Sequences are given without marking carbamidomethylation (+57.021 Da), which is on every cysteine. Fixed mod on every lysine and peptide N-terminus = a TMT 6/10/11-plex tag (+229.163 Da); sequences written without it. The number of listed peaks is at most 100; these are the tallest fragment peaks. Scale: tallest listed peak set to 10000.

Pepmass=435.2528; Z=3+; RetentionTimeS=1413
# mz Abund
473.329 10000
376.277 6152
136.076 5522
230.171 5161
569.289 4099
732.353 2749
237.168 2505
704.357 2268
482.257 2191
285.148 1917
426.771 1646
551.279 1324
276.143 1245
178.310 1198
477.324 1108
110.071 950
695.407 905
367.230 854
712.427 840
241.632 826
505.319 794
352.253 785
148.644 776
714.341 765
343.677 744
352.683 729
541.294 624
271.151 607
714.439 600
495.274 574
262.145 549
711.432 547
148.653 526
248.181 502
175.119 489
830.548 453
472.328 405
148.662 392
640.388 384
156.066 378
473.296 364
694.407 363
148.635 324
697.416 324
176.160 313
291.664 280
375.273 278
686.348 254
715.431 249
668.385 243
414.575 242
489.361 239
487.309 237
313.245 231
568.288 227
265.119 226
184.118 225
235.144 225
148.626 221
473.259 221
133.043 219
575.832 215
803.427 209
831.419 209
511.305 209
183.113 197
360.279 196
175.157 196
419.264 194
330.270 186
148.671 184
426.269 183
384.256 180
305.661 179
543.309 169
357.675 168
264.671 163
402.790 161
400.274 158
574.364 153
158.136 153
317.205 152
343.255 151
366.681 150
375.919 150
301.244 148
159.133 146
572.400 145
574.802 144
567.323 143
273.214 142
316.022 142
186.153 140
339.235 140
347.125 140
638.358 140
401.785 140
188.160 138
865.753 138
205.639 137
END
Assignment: HDSYVPK (99%)
Mods: only the fixed ones
Formula: C54[13C]8H96N12[15N]2O16
Cleavages seen: 6 of 6
Order not shown by the fragments: none
Fragment matches: 110.07 Imm-H | 136.08 Imm-Y | 184.12 b(1)++ | 230.17 cleaved tag | 237.17 y(2)++ | 241.63 b(2)++ | 276.14 b(3)-H2O++ | 285.15 b(3)++ | 339.24 a(1) | 357.68 b(4)-H2O++ | 366.68 b(4)++ | 367.23 b(1) | 376.28 y(1) | 473.33 y(2) | 482.26 b(2) | 541.29 a(3) | 551.28 b(3)-H2O | 569.29 b(3) | 572.40 y(3) | 704.36 a(4) | 714.34 b(4)-H2O | 732.35 b(4) | 803.43 a(5) | 831.42 b(5)

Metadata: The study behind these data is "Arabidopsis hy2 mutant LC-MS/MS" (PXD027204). Sample organism: Arabidopsis thaliana. Sample details: strain: Col-4; material: seedlings; genotype: wild type; medium: half-strength Murashige and Skoog, 1% sucrose, agar; fraction: 5. The protein sample was treated with trypsin for digestion. Precursors were fragmented using HCD; instrument: Orbitrap Fusion Lumos.